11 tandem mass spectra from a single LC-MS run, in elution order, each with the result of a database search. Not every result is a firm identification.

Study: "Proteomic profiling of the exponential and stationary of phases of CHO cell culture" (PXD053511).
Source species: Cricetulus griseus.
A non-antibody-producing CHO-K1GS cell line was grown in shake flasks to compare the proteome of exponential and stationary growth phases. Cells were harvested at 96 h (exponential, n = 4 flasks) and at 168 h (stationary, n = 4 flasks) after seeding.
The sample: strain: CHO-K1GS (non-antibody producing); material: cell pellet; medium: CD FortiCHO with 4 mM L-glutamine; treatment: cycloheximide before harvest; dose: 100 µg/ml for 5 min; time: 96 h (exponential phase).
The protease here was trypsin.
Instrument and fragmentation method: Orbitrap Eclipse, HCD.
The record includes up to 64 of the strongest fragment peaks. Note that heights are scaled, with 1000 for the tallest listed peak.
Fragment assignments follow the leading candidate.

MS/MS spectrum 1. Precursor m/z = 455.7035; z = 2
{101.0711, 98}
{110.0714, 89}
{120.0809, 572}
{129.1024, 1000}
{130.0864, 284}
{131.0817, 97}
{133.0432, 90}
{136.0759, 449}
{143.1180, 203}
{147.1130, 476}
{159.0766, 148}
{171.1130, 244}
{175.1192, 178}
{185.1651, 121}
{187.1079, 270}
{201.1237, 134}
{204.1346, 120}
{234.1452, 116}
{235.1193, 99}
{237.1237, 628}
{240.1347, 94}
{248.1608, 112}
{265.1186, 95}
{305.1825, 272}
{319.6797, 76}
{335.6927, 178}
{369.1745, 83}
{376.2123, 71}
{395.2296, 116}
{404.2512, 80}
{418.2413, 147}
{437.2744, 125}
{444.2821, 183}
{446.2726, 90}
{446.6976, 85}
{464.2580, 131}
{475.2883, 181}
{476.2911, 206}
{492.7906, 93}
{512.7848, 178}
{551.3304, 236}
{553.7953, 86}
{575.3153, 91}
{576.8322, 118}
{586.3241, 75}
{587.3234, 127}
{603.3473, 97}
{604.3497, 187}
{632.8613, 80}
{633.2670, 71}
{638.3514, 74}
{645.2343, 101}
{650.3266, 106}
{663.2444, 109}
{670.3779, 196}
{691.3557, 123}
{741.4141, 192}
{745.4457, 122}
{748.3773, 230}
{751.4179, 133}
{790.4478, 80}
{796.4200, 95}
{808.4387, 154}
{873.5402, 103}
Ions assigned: {"129.1024": "y1-H2O+", "120.0809": "imm F", "147.1130": "y1+", "130.0864": "y1-NH3+", "395.2296": "y3+", "248.1608": "y2+", "663.2444": "b5+", "645.2343": "b5-H2O+", "446.6976": "precursor-H2O++", "319.6797": "y5++", "638.3514": "y5+"}
Likeliest peptide: C(+39.99)EDKFTK, probability 65%

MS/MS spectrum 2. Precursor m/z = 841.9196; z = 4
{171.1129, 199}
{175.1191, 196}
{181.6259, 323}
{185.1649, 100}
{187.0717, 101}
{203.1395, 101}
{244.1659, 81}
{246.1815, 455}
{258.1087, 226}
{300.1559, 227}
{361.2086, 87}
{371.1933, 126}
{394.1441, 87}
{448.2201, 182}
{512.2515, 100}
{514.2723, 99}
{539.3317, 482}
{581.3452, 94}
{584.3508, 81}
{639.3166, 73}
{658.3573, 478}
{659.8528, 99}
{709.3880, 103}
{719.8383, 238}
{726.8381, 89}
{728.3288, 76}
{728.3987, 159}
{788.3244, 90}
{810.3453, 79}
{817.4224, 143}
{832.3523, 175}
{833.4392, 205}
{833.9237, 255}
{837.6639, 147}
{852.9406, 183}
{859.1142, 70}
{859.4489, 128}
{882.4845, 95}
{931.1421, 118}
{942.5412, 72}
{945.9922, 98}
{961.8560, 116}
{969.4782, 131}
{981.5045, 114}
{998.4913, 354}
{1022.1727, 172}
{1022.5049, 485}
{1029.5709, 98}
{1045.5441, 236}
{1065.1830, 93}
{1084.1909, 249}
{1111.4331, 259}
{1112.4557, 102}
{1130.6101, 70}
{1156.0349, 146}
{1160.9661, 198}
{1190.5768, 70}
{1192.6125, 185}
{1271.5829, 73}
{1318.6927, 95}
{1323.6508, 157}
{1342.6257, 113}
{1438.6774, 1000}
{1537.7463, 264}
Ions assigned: {"1022.5049": "y31+++ isotope", "539.3317": "y5+", "998.4913": "y30+++", "1084.1909": "y33+++", "300.1559": "b3+", "258.1087": "internal GEA", "171.1129": "b2+", "175.1191": "y1+", "852.9406": "y17++", "1022.1727": "y31+++", "817.4224": "y16++", "969.4782": "y29+++", "859.4489": "y26+++ isotope", "371.1933": "b4+", "931.1421": "y28+++", "981.5045": "y20++", "709.3880": "y14++", "659.8528": "y13++", "1029.5709": "y10+", "945.9922": "y19++", "1318.6927": "y13+", "1065.1830": "y32+++", "728.3288": "b15-H2O++", "942.5412": "y9+", "859.1142": "y26+++", "1130.6101": "y11+"}
Likeliest peptide: LGEASDSELADADKASVASEVSTTSSTSKPPIGR isolated at M+1, probability 99%

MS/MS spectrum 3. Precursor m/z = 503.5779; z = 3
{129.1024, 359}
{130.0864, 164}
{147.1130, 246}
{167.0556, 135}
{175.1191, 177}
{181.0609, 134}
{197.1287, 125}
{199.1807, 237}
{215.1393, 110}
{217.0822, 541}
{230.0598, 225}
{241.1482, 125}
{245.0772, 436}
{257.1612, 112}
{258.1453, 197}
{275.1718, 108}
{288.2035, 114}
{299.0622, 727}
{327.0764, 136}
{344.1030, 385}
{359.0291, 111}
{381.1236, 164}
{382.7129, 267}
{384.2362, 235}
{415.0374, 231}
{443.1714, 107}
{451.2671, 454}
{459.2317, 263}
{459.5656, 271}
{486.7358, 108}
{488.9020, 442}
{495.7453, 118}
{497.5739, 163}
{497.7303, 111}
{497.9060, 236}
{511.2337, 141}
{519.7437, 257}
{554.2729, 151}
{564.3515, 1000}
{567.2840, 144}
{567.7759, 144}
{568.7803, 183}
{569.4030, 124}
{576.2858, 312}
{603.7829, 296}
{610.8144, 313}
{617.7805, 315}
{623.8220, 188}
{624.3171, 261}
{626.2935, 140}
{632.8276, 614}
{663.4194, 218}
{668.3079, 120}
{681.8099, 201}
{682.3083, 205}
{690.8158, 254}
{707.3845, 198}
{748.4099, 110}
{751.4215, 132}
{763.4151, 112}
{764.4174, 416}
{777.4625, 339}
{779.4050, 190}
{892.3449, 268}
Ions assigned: {"632.8276": "y11++", "217.0822": "a2+", "245.0772": "b2+", "129.1024": "y1-H2O+", "576.2858": "y10++", "624.3171": "y11-NH3++", "519.7437": "y9++", "147.1130": "y1+", "497.9060": "precursor-NH3+++", "258.1453": "y2-NH3+", "623.8220": "y11-H2O++", "130.0864": "y1-NH3+", "497.5739": "precursor-H2O+++", "567.7759": "y10-NH3++", "567.2840": "y10-H2O++", "511.2337": "y9-NH3++", "257.1612": "y2-H2O+", "275.1718": "y2+"}
Likeliest peptide: DEILPTTPISEQK + a calcium ion in place of two protons (+37.947 Da) (site open), probability 40%

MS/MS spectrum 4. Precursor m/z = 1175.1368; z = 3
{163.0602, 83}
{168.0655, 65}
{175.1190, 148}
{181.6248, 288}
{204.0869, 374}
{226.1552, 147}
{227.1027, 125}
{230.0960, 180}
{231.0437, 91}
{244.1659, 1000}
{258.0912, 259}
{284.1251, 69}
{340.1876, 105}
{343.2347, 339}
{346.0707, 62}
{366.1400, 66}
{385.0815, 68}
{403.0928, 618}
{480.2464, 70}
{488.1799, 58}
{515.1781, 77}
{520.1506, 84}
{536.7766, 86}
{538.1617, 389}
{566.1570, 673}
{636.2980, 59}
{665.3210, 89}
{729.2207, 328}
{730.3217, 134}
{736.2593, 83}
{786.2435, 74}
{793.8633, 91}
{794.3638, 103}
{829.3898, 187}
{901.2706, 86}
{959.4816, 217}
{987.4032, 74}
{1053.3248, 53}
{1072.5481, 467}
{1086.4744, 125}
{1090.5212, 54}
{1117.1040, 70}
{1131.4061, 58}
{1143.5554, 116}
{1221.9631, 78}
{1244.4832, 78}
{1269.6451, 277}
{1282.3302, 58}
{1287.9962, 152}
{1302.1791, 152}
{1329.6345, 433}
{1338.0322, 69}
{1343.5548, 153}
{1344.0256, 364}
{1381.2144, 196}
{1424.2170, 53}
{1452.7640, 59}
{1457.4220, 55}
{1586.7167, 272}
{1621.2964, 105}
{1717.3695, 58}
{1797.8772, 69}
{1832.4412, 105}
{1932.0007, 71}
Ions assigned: {"244.1659": "y2+", "566.1570": "b5+", "403.0928": "b4+", "1072.5481": "y11+", "1329.6345": "y13+", "538.1617": "a5+", "343.2347": "y3+", "729.2207": "b6+", "1586.7167": "y15+", "258.0912": "internal PC(+57.02)", "230.0960": "internal PC(+57.02)-CO", "226.1552": "y2-H2O+", "794.3638": "y15++ isotope", "793.8633": "y15++", "231.0437": "b2+", "665.3210": "y13++", "536.7766": "y11++", "901.2706": "b8+", "515.1781": "internal PC(+57.02)PC(+57.02)", "786.2435": "b7+", "385.0815": "b4-H2O+", "346.0707": "b3+"}
Likeliest peptide: C(+39.99)SDGYYGDSTLGTSSDC(+57.02)QPC(+57.02)PC(+57.02)PGGSSC(+57.02)AIVPK, probability 40%

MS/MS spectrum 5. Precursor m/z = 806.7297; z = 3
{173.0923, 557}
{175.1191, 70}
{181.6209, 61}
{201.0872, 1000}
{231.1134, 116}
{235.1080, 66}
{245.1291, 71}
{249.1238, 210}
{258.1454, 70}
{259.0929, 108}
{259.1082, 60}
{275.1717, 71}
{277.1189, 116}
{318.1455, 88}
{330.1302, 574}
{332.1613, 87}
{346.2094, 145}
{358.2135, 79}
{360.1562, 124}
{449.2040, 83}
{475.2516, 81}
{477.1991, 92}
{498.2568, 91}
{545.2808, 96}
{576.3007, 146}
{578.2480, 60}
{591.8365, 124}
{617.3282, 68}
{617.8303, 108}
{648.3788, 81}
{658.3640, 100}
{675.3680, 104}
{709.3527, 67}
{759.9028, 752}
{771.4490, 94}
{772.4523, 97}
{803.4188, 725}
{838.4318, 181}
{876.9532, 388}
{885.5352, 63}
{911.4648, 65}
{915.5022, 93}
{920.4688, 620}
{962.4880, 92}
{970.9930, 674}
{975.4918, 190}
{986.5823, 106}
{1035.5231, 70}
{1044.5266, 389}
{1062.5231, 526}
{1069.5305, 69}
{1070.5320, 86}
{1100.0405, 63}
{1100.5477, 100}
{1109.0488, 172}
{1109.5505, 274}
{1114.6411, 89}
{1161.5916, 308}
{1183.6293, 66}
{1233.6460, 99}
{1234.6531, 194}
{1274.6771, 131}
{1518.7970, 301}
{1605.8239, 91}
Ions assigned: {"201.0872": "b2+", "759.9028": "y13++", "803.4188": "y14++", "970.9930": "y17++", "920.4688": "y16++", "330.1302": "b3+", "173.0923": "a2+", "1062.5231": "y9+", "1044.5266": "y18++", "876.9532": "y15++", "1161.5916": "y10+", "1518.7970": "y13+", "1109.5505": "y19++ isotope", "249.1238": "internal FT", "975.4918": "y8+", "838.4318": "y7+", "1109.0488": "y19++", "576.3007": "y5+", "346.2094": "y3+", "1274.6771": "y11+", "277.1189": "internal EF", "231.1134": "internal FT-H2O", "259.0929": "internal EE", "675.3680": "y6+", "1100.5477": "y19-H2O++ isotope", "477.1991": "b4+", "962.4880": "y17-NH3++", "1605.8239": "y14+", "332.1613": "internal FSP", "449.2040": "a4+", "475.2516": "y4+", "358.2135": "internal PFL", "275.1717": "y2+", "245.1291": "internal PF", "258.1454": "y2-NH3+", "1035.5231": "y18-H2O++", "235.1080": "internal SF", "911.4648": "y16-H2O++", "1100.0405": "y19-H2O++", "259.1082": "internal EF-H2O", "578.2480": "b5+"}
Likeliest peptide: AEEFTSFSPFLVSHYVTEAQK isolated at M+1, probability 99%

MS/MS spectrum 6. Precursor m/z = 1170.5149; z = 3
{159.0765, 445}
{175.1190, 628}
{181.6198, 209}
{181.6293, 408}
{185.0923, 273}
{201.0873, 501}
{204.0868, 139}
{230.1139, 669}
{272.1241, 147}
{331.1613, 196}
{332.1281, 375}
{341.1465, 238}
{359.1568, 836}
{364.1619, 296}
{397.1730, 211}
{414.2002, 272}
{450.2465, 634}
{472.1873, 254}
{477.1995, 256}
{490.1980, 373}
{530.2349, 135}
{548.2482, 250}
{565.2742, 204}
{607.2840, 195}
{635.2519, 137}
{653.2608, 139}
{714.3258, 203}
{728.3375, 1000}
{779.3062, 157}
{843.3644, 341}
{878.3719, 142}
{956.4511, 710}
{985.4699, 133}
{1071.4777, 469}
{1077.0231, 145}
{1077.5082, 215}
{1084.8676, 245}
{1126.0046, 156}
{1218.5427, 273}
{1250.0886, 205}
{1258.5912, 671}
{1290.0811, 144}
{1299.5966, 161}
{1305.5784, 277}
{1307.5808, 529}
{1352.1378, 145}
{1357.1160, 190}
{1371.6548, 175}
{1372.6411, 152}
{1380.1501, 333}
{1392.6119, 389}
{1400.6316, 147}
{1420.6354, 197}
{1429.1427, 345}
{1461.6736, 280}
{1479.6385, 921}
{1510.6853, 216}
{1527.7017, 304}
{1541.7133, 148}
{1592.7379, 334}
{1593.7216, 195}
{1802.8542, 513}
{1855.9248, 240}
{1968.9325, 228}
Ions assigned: {"728.3375": "y5+", "1479.6385": "y12+", "359.1568": "b4+", "956.4511": "y7+", "1258.5912": "y22-H3PO4++", "230.1139": "b3+", "450.2465": "y3+", "175.1190": "y1+", "1307.5808": "y22++", "1802.8542": "y15+", "201.0873": "internal AE", "1071.4777": "y8+", "159.0765": "b2+", "1392.6119": "y11+", "332.1281": "internal AEM", "490.1980": "b5+", "1429.1427": "y25++", "843.3644": "y6+", "1592.7379": "y13+", "1380.1501": "y25-H3PO4++", "364.1619": "internal PEH", "1461.6736": "y26-H3PO4++", "1305.5784": "y10+", "185.0923": "internal PS", "1218.5427": "y9+", "472.1873": "b5-H2O+", "548.2482": "y4-NH3+", "341.1465": "b4-H2O+", "1968.9325": "y17-H3PO4+", "1510.6853": "y26++", "565.2742": "y4+", "1420.6354": "y25-NH3++", "331.1613": "a4+", "1357.1160": "y23++", "779.3062": "b8-H2O+", "1126.0046": "y19++", "272.1241": "internal AAE", "1400.6316": "y24++", "1077.0231": "y19-H3PO4++", "878.3719": "b9-H2O+", "653.2608": "b6+", "635.2519": "b6-H2O+"}
Likeliest peptide: SAAEMYGSVPEHPSPS(+79.97)PLLSSSFDLDYDFQR, probability 60% or SAAEMYGSVPEHPS(+79.97)PSPLLSSSFDLDYDFQR, probability 40%

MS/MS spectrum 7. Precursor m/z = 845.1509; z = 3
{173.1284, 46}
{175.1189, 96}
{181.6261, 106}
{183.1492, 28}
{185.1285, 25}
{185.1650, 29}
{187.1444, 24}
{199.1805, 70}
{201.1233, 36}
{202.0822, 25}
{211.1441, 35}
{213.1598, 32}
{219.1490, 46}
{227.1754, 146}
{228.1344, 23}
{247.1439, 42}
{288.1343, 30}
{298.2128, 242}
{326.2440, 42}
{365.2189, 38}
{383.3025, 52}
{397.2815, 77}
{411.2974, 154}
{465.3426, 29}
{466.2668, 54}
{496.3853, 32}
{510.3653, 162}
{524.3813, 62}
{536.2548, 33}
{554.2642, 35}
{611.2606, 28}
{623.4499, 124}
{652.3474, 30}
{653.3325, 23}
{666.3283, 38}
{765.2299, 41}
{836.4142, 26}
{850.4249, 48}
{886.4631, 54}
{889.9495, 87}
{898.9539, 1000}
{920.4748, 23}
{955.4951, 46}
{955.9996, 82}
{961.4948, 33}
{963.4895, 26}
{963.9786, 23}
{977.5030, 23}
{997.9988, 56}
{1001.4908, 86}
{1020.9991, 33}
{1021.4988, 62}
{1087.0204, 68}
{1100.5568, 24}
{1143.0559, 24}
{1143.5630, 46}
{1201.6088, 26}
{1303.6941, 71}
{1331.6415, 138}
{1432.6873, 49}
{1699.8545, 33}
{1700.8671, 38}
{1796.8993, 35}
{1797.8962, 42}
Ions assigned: {"898.9539": "y17++", "298.2128": "b3+", "411.2974": "b4+", "227.1754": "b2+", "1331.6415": "y12+", "623.4499": "b6+", "889.9495": "y17-H2O++", "955.9996": "y18++ isotope", "397.2815": "internal AILV", "199.1805": "a2+", "524.3813": "b5+", "466.2668": "internal PPAVT", "383.3025": "a4+", "1432.6873": "y13+", "850.4249": "y16++", "955.4951": "y18++", "173.1284": "internal VT-CO", "1797.8962": "y17+ isotope", "326.2440": "internal ILV", "365.2189": "internal PPAV", "1700.8671": "y16+ isotope", "666.3283": "y12++", "201.1233": "internal VT", "1796.8993": "y17+", "211.1441": "internal IP", "1699.8545": "y16+", "961.4948": "y8+", "213.1598": "internal LV", "496.3853": "a5+", "185.1650": "internal LV-CO", "183.1492": "internal IP-CO", "185.1285": "internal LA"}
Likeliest peptide: LLAILVIPPAVTPGTDQLGMFTHK isolated at M+1, probability 90%

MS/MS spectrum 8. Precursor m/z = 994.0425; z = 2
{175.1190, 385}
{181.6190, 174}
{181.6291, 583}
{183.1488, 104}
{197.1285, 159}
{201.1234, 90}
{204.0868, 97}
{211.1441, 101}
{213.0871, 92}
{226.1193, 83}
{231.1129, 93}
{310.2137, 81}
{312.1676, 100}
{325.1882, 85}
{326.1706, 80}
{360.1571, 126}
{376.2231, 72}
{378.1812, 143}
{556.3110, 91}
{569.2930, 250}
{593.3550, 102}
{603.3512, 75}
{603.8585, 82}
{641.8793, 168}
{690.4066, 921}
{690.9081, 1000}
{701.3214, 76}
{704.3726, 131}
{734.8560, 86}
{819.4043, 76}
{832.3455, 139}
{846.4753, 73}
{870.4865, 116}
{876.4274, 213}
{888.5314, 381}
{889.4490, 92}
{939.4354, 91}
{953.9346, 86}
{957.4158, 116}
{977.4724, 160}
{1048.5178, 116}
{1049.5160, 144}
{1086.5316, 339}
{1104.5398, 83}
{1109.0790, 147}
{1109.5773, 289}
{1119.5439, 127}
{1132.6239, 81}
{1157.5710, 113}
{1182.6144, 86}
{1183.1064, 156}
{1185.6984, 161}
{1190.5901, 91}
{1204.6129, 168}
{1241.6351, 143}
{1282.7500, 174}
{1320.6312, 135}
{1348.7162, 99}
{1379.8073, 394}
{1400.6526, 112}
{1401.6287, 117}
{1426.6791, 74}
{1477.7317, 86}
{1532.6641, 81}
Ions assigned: {"690.9081": "y14++ isotope", "690.4066": "y14++", "1379.8073": "y14+", "888.5314": "y9+", "1282.7500": "y13+", "641.8793": "y13++", "1185.6984": "y12+", "378.1812": "b3-H2O+", "360.1571": "internal FPD", "593.3550": "y12++", "312.1676": "y3+", "231.1129": "b2-H2O+", "310.2137": "internal PVL"}
Likeliest peptide: FTFPDPPPLSPPVLGLHGV, probability 90%

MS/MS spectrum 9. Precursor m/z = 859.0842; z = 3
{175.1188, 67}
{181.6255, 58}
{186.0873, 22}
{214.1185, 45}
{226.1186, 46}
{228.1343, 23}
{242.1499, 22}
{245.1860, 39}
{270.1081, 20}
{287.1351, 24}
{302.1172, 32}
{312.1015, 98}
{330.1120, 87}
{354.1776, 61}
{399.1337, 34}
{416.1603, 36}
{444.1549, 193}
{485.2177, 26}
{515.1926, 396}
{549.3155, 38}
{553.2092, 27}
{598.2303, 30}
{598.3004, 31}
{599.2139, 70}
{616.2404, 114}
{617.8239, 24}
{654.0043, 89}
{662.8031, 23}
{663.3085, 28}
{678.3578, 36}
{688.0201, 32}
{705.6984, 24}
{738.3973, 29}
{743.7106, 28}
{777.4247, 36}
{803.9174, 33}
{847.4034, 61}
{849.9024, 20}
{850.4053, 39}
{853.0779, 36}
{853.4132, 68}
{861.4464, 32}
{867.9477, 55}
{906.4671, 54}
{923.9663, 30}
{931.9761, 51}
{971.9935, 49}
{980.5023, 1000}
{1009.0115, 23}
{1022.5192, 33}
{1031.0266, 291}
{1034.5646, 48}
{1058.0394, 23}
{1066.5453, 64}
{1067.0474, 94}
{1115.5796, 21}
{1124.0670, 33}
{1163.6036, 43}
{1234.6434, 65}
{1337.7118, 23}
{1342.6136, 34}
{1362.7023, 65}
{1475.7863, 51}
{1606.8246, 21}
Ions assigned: {"980.5023": "y16++", "515.1926": "b5+", "1031.0266": "y17++", "444.1549": "b4+", "616.2404": "b6+", "312.1015": "b3-H2O+", "1067.0474": "y18++ isotope", "330.1120": "b3+", "599.2139": "b6-NH3+", "853.4132": "precursor-NH3+++", "175.1188": "y1+", "1234.6434": "y10+", "1362.7023": "y11+", "1066.5453": "y18++", "354.1776": "internal PQQ", "867.9477": "y14++", "906.4671": "y7+", "931.9761": "y15++", "1475.7863": "y12+", "971.9935": "y16-NH3++", "1034.5646": "y8+", "226.1186": "internal PQ", "214.1185": "internal VN", "1163.6036": "y9+", "549.3155": "y4+", "777.4247": "y6+", "678.3578": "y5+", "416.1603": "a4+", "853.0779": "precursor-H2O+++", "1022.5192": "y17-NH3++", "803.9174": "y13++", "302.1172": "a3+", "598.3004": "internal PQQML", "598.2303": "b6-H2O+", "738.3973": "y12++", "485.2177": "internal PQQM", "287.1351": "internal NAT", "617.8239": "y10++", "1058.0394": "y18-NH3++", "186.0873": "internal NA", "242.1499": "internal LQ", "1606.8246": "y13+"}
Likeliest peptide: C(+39.99)SVNATPQQMLQAEKEVENFLR, probability 70%

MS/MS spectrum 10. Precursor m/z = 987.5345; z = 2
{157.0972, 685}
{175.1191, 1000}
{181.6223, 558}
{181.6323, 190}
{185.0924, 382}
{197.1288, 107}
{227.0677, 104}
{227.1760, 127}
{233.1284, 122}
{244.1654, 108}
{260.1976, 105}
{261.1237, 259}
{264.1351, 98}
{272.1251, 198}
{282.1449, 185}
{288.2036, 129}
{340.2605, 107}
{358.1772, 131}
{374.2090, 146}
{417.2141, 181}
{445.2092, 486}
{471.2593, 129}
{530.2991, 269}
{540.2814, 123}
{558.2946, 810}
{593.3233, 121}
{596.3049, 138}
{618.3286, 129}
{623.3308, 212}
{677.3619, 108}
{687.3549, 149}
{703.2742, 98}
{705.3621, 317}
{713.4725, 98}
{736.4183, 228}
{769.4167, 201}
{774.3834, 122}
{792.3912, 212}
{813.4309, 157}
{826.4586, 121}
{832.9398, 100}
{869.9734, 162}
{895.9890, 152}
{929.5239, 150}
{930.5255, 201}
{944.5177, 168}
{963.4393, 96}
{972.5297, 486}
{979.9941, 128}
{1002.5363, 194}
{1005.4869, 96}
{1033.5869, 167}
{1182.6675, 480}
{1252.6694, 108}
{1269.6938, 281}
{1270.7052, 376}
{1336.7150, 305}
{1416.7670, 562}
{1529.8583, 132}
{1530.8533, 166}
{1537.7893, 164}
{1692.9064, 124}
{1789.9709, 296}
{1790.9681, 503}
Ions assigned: {"558.2946": "b5+", "157.0972": "a2+", "1416.7670": "b13+", "1790.9681": "b17-H2O+", "445.2092": "b4+", "972.5297": "y9+", "1182.6675": "y11+", "185.0924": "b2+", "1270.7052": "y12+ isotope", "705.3621": "b6+", "1789.9709": "y16+", "1269.6938": "y12+", "530.2991": "a5+", "261.1237": "internal PY", "792.3912": "b7+", "623.3308": "internal PFLGHA", "1002.5363": "b9+", "282.1449": "b3+", "417.2141": "a4+", "1530.8533": "y14+ isotope", "895.9890": "b17-H2O++", "687.3549": "b6-H2O+", "374.2090": "internal PYI", "1529.8583": "y14+", "358.1772": "internal PPY", "471.2593": "internal PPYI", "618.3286": "internal PPYIF", "1692.9064": "y15+", "540.2814": "b5-H2O+", "774.3834": "b7-H2O+", "233.1284": "internal PY-CO", "677.3619": "a6+", "264.1351": "b3-H2O+"}
Likeliest peptide: SPPYIFSPIPFLGHAIAF, probability 90%

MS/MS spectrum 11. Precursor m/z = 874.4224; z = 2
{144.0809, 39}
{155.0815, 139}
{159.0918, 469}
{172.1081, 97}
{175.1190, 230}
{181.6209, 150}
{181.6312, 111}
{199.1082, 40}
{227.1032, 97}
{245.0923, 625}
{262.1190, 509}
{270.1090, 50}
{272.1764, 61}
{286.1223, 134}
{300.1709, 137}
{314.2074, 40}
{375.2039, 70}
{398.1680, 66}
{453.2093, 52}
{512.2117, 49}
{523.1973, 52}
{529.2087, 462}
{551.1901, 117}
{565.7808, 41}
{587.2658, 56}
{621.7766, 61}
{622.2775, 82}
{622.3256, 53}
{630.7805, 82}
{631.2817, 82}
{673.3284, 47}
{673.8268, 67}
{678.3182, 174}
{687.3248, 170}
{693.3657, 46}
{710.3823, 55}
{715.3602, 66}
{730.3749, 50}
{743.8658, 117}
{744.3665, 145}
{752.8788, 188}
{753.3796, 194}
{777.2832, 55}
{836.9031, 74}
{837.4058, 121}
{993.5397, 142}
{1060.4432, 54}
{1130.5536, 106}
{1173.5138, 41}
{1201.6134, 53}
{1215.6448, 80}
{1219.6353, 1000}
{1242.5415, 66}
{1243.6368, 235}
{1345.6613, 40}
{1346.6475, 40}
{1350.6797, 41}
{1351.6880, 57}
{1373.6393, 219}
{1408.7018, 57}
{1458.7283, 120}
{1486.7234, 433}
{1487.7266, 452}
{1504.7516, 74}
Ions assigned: {"1219.6353": "y11+", "262.1190": "y2+", "159.0918": "imm W", "529.2087": "b6+", "1487.7266": "b15+ isotope", "1486.7234": "b15+", "1373.6393": "b14+", "286.1223": "internal PGM", "1458.7283": "a15+", "1504.7516": "y14+", "375.2039": "y3+", "1242.5415": "b13-H2O+", "398.1680": "b5+", "1351.6880": "y12+ isotope", "777.2832": "b8+", "1060.4432": "b11+", "270.1090": "internal DPG", "1173.5138": "b12+", "1350.6797": "y12+", "314.2074": "internal LSL"}
Likeliest peptide: GADPGMPEPSVLSLLWG with a sodium ion in place of a proton (+21.982 Da) (unlocalised), probability 90%